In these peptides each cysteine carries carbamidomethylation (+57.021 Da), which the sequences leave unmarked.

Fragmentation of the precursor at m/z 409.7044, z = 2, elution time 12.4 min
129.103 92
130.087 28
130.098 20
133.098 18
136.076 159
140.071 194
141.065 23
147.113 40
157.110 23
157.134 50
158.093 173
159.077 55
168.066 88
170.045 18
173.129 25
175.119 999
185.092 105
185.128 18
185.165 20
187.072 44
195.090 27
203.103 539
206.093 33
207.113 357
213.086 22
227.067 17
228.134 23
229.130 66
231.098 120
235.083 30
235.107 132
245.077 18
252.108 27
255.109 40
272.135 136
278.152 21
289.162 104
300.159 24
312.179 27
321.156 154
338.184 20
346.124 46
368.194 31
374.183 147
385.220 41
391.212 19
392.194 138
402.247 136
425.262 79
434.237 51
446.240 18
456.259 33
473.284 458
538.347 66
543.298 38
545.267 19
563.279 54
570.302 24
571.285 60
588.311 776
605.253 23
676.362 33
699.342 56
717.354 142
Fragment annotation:
175.12  y1
289.16  y2
402.25  y3
473.28  y4
588.31  y5
717.35  y6
231.10  b2
346.12  b3
157.11  y1-H2O
158.09  y1-NH3
272.14  y2-NH3
385.22  y3-NH3
456.26  y4-NH3
570.30  y5-H2O
571.29  y5-NH3
699.34  y6-H2O
213.09  b2-H2O
203.10  a2
157.13  internal AL-CO
159.08  internal DA-CO
185.13  internal AL
187.07  internal DA
227.07  internal ED-H2O
228.13  internal LN
245.08  internal ED
300.16  internal DAL
Candidates: {"TEDALNR": "confident, 99%"}
Elemental formula: C32H55N11O14 | Theoretical neutral mass: 817.3930 Da | Bond coverage: 6 of 6 | Precursor neutral mass: 817.394 Da | Order not fixed by the main ion series: none

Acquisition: Taxon: Moorella thermoacetica ATCC 39073. The digesting enzyme was trypsin. These are HCD spectra acquired on Orbitrap Fusion Lumos.